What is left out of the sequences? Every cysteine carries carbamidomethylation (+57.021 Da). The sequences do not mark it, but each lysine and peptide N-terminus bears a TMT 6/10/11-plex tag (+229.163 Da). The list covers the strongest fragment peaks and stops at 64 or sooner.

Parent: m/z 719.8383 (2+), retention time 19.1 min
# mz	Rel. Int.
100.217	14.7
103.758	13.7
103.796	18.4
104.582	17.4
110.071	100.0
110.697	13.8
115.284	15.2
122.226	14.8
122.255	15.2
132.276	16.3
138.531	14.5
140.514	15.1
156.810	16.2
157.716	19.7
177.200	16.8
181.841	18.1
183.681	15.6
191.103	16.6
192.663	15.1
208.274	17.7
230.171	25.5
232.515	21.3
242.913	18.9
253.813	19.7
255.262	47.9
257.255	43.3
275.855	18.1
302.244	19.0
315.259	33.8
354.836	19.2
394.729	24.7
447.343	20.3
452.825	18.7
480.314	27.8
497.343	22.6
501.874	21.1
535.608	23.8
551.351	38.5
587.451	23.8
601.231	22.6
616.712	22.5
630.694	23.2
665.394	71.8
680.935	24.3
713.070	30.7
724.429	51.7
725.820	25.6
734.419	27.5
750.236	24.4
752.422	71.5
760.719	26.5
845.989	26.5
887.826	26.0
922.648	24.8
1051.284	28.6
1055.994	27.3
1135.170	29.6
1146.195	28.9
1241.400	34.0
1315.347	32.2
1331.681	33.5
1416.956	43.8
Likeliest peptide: LHANSHCDQQ
Estimated confidence: more likely than not, 80%
Neutral mass: 1437.662 Da
Assignments: 110.07 is immonium H, 230.17 is cleaved tag, 315.26 is a1, 480.31 is b2, 551.35 is b3, 665.39 is b4, 724.43 is a5, 734.42 is b5-H2O, 752.42 is b5

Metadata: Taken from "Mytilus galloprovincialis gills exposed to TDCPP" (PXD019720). Organism: Mytilus galloprovincialis. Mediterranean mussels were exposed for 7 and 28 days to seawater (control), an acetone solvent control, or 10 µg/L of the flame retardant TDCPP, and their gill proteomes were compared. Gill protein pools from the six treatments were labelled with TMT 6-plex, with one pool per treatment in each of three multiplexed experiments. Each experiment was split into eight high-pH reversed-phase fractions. Experimental condition: run type: fraction series; material: gills; mixed conditions: control, solvent control (acetone) and TDCPP 10 µg/L at 7 and 28 days; extract: high pH reversed-phase peptide fraction; fraction: fraction 5. The digestion used trypsin. For these measurements the instrument was LTQ Orbitrap Elite.